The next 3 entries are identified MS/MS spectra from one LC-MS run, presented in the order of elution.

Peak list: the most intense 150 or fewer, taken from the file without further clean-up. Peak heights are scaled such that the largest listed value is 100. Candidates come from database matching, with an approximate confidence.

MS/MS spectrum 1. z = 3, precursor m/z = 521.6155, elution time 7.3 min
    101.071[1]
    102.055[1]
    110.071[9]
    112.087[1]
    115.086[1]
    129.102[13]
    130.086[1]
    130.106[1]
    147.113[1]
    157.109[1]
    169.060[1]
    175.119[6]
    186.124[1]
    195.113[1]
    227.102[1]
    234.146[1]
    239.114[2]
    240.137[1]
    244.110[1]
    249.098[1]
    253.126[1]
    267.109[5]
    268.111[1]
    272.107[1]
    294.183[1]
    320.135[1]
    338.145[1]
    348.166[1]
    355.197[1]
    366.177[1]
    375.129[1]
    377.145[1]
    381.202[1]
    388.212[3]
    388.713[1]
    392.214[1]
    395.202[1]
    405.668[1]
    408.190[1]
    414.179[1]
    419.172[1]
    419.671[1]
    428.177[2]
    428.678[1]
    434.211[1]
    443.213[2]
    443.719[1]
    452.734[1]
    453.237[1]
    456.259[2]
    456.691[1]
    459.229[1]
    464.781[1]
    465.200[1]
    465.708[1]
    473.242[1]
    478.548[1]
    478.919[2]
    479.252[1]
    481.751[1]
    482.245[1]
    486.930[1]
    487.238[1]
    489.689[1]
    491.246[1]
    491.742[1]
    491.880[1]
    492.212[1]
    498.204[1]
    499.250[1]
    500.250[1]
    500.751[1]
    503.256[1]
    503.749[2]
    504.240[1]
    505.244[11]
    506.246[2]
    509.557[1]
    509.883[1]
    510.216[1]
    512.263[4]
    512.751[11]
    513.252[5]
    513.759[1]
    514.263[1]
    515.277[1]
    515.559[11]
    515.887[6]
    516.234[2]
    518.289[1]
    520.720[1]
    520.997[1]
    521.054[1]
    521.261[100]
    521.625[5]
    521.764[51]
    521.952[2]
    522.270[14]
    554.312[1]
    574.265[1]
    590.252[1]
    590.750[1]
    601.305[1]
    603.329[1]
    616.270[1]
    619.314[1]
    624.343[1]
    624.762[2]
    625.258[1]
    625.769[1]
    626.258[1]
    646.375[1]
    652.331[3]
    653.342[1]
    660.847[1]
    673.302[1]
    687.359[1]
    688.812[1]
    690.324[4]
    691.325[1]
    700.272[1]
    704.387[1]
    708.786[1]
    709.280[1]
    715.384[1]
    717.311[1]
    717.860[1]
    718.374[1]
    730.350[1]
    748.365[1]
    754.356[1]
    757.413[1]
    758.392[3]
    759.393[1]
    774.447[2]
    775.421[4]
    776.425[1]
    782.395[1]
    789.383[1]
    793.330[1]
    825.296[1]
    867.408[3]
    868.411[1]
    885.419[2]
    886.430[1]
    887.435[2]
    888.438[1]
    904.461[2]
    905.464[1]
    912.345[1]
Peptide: NFRPHHQETIRK (confidence 0.90)
Formula: C68H107N25O18 | Species: Akkermansia muciniphila
Fragment matches: 101.07 imm. Q, 102.06 imm. E, 110.07 imm. H, 112.09 imm. R-NH3, 129.10 y1-H2O, 130.09 y1-NH3, 130.11 y1-H2O isotope, 147.11 y1, 244.11 b2-H2O, 395.20 b6 2+, 456.26 y7 2+, 459.23 b7 2+, 515.28 b4, 574.27 b9 2+, 652.33 b5, 757.41 y6-NH3, 774.45 y6, 789.38 b6

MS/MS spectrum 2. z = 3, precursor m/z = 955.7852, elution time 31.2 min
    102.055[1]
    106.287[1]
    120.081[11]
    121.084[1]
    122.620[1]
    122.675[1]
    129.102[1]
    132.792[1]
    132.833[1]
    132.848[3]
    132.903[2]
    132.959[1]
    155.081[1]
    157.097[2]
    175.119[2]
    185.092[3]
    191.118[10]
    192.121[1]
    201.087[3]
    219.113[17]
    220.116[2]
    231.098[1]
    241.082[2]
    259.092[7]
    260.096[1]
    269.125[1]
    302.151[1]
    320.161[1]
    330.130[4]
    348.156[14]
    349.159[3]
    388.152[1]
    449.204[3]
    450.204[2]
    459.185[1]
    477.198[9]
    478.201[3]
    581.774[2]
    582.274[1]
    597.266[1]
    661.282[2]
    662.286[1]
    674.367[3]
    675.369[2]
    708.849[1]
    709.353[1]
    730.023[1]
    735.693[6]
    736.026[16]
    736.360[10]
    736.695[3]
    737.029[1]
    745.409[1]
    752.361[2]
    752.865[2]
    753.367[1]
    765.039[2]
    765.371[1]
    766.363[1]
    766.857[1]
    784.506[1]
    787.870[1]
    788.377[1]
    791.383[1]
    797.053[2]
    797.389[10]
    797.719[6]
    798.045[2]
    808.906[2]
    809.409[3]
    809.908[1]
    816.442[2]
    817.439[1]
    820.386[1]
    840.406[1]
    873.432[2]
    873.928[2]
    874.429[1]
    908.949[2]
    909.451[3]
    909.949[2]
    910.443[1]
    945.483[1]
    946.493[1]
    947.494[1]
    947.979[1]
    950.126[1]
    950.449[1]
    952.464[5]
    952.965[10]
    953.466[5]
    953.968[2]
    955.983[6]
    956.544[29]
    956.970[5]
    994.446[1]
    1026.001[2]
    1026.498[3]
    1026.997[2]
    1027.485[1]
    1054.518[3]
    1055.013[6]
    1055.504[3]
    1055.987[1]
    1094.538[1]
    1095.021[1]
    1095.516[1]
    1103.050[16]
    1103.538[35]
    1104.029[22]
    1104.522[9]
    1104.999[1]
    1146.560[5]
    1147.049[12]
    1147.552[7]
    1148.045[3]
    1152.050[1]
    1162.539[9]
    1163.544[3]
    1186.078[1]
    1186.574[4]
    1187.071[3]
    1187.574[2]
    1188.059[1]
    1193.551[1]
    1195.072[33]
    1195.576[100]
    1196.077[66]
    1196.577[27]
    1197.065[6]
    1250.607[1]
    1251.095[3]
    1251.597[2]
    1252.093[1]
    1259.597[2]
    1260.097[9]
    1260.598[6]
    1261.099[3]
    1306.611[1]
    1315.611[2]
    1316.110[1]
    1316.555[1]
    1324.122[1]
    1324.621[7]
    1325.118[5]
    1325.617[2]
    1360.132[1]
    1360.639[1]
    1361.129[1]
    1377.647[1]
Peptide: FAEEPSPGFSAELSGREEEAAPSIAMR (confidence 0.99)
Formula: C123H189N33O44S | Species: Akkermansia muciniphila
Fragment matches: 102.06 imm. E, 120.08 imm. F, 121.08 imm. F isotope, 175.12 y1, 191.12 a2, 192.12 a2 isotope, 219.11 b2, 220.12 b2 isotope, 302.15 PGF internal, 320.16 a3, 330.13 AEE internal, 348.16 b3, 349.16 b3 isotope, 449.20 a4, 450.20 a4 isotope, 459.19 b4-H2O, 477.20 b4, 478.20 b4 isotope, 661.28 b6, 662.29 b6 isotope, 674.37 y6, 675.37 y6 isotope, 708.85 y13 2+, 709.35 y13 2+ isotope, 745.41 y7, 752.36 y14 2+, 752.87 y14 2+ isotope, 753.37 y14 2+ 2nd isotope, 808.91 y15 2+, 809.41 y15 2+ isotope, 809.91 y15 2+ 2nd isotope, 816.44 y8, 817.44 y8 isotope, 873.43 y16 2+, 873.93 y16 2+ isotope, 874.43 y16 2+ 2nd isotope, 908.95 y17 2+, 909.45 y17 2+ isotope, 909.95 y17 2+ 2nd isotope, 910.44 y17 2+ 3rd isotope, 945.48 y9, 946.49 y9 isotope, 952.46 y18 2+, 952.97 y18 2+ isotope, 953.47 y18 2+ 2nd isotope, 953.97 y18 2+ 3rd isotope, 1026.00 y19 2+, 1026.50 y19 2+ isotope, 1027.00 y19 2+ 2nd isotope, 1054.52 y20 2+, 1055.01 y20 2+ isotope, 1146.56 y22 2+, 1186.08 y23-H2O 2+, 1186.57 y23-NH3 2+, 1187.07 y23-NH3 2+ isotope, 1187.57 y23-NH3 2+ 2nd isotope, 1195.07 y23 2+, 1251.10 y24-NH3 2+, 1251.60 y24-NH3 2+ isotope, 1252.09 y24-NH3 2+ 2nd isotope, 1259.60 y24 2+, 1315.61 y25-NH3 2+, 1316.11 y25-NH3 2+ isotope, 1324.12 y25 2+

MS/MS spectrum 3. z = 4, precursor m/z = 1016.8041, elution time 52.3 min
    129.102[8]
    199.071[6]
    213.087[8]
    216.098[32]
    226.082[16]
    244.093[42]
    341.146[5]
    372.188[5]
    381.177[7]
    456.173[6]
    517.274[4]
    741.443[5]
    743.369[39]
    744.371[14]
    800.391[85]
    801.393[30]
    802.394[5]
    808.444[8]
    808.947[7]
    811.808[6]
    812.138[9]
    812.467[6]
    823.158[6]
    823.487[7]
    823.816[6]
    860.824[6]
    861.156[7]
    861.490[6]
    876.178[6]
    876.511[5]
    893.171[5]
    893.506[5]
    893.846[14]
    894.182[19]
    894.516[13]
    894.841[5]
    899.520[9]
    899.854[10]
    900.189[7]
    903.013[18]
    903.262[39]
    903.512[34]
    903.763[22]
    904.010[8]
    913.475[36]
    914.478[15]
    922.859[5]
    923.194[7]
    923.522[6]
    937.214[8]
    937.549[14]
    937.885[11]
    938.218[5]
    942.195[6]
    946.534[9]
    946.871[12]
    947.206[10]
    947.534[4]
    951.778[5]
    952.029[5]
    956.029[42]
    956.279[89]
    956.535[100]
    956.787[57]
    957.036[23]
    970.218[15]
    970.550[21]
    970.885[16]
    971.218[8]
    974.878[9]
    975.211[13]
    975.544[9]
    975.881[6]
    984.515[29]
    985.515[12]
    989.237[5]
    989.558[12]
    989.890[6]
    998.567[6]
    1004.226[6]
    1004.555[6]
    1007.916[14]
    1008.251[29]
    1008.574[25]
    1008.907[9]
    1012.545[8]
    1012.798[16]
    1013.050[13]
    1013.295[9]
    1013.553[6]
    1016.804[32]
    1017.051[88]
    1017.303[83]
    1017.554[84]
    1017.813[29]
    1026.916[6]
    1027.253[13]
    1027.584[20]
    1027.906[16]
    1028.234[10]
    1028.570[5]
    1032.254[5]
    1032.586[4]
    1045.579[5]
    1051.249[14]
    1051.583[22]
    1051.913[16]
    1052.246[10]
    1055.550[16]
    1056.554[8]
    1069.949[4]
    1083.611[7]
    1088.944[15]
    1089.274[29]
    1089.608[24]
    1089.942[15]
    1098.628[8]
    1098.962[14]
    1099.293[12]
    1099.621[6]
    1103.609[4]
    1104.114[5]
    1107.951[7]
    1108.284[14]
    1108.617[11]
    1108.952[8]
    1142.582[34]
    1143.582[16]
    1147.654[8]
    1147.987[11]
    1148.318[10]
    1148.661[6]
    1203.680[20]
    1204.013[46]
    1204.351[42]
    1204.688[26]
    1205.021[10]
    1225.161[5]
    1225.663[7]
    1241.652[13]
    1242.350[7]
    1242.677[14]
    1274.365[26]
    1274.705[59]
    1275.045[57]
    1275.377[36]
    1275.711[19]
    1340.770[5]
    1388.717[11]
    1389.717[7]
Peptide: NEPDPAFSLKPVAARLSELLGKDVKFVSAAIGPEAEAAR (confidence 0.99)
Formula: C182H295N49O56 | Species: Akkermansia muciniphila
Fragment matches: 213.09 PD internal, 216.10 a2, 226.08 b2-H2O, 244.09 b2, 341.15 b3, 372.19 y7 2+, 381.18 PDPA internal, 456.17 b4, 517.27 y5, 743.37 y7, 744.37 y7 isotope, 800.39 y8, 801.39 y8 isotope, 802.39 y8 2nd isotope, 808.44 y16 2+, 808.95 y16 2+ isotope, 913.48 y9, 914.48 y9 isotope, 956.03 y37 4+, 956.28 y37 4+ isotope, 956.54 y37 4+ 2nd isotope, 956.79 y37 4+ 3rd isotope, 974.88 b27 3+, 975.21 b27 3+ isotope, 975.54 b27 3+ 2nd isotope, 975.88 b27 3+ 3rd isotope, 984.52 y10, 985.52 y10 isotope, 1012.55 parent-NH3 4+, 1012.80 parent-NH3 4+ isotope, 1013.05 parent-NH3 4+ 2nd isotope, 1013.30 parent-NH3 4+ 3rd isotope, 1016.80 parent 4+, 1017.05 parent 4+ isotope, 1017.30 parent 4+ 2nd isotope, 1017.55 parent 4+ 3rd isotope, 1051.25 b30 3+, 1051.58 b30 3+ isotope, 1051.91 b30 3+ 2nd isotope, 1052.25 b30 3+ 3rd isotope, 1055.55 y11, 1056.55 y11 isotope, 1088.94 b31 3+, 1089.27 b31 3+ isotope, 1089.61 b31 3+ 2nd isotope, 1089.94 b31 3+ 3rd isotope, 1098.63 y32 3+, 1098.96 y32 3+ isotope, 1099.29 y32 3+ 2nd isotope, 1099.62 y32 3+ 3rd isotope, 1103.61 b21 2+, 1104.11 b21 2+ isotope, 1107.95 b32 3+, 1108.28 b32 3+ isotope, 1108.62 b32 3+ 2nd isotope, 1108.95 b32 3+ 3rd isotope, 1142.58 y12, 1143.58 y12 isotope, 1147.65 y33 3+, 1147.99 y33 3+ isotope, 1148.32 y33 3+ 2nd isotope, 1148.66 y33 3+ 3rd isotope, 1203.68 y35 3+, 1204.01 y35 3+ isotope, 1204.35 y35 3+ 2nd isotope, 1204.69 y35 3+ 3rd isotope, 1225.16 b23 2+, 1225.66 b23 2+ isotope, 1241.65 y13, 1274.37 y37 3+, 1274.71 y37 3+ isotope, 1275.05 y37 3+ 2nd isotope, 1275.38 y37 3+ 3rd isotope, 1388.72 y14, 1389.72 y14 isotope

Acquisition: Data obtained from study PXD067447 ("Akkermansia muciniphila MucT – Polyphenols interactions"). Sample origin: Akkermansia muciniphila ATCC BAA-835. Experimental condition: strain: MucT (ATCC BAA-835); material: cells; medium: basal medium; treatment: vehicle control; time: 21 h. The proteins had been digested by trypsin. Fragmentation by HCD; spectra measured on Orbitrap Exploris 480.